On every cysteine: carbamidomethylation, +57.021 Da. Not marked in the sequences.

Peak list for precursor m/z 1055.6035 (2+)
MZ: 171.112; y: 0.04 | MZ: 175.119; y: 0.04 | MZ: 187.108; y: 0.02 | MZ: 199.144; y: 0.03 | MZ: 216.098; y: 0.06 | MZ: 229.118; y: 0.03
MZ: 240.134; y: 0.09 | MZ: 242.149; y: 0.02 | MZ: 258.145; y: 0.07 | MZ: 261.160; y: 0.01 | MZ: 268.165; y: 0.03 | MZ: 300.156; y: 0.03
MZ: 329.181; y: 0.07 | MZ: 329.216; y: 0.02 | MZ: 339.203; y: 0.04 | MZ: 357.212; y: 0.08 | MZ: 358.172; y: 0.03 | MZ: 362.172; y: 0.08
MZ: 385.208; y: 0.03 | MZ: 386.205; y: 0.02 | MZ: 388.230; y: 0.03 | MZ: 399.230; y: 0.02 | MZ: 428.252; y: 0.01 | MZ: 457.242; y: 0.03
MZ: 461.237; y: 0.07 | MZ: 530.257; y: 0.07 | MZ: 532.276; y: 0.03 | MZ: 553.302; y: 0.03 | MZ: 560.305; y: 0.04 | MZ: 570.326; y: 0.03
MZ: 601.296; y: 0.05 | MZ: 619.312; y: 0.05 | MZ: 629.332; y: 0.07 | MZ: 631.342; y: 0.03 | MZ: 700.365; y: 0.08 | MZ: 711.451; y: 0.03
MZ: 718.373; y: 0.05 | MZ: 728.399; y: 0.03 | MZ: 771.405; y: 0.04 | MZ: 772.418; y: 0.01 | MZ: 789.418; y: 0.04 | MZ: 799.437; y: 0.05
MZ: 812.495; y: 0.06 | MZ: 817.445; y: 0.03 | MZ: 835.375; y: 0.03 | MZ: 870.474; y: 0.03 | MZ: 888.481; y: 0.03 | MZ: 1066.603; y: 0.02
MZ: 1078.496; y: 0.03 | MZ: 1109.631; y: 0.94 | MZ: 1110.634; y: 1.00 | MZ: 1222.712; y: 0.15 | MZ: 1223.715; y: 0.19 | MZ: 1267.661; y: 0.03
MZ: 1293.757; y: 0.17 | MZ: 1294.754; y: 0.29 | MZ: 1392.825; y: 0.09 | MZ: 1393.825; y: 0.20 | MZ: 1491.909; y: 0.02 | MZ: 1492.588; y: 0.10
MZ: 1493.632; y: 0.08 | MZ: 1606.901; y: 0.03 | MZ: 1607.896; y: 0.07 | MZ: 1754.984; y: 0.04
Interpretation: ASVVFDVVALPAETPLIAAAR
Chance of being right: 99%
Runners-up: none
Mods: none
Calculated monoisotopic mass: 2109.1834 Da
Precursor mass error: +4.3 ppm
Share of listed intensity explained: 69%
Order taken from the database: A1-V3, P11-E13, P15-I17
Matched peaks: y1 = 175.119, y4 = 388.230, y7 = 711.451, y8 = 812.495, y11 = 1109.631, y12 = 1222.712, y13 = 1293.757, y14 = 1392.825, y15 = 1491.909, y16 = 1606.901, b3 = 258.145, b4 = 357.212, b6 = 619.312, b7 = 718.373, b8 = 817.445, b9 = 888.481, b3-H2O = 240.134, b4-H2O = 339.203, b6-H2O = 601.296, b7-H2O = 700.365, b8-H2O = 799.437, b9-H2O = 870.474, a4 = 329.216, int. VA = 171.112, int. SV = 187.108, int. VV = 199.144, int. VFD = 362.172, int. DVVA = 385.208, int. VVFD = 461.237, y11 isotope = 1110.634, y12 isotope = 1223.715

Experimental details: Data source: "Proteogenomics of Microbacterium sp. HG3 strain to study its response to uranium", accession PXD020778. The sample under study is from Microbacterium sp. Conditions of this sample: strain: HG3. Protein digestion was performed with trypsin. Run on Q Exactive HF.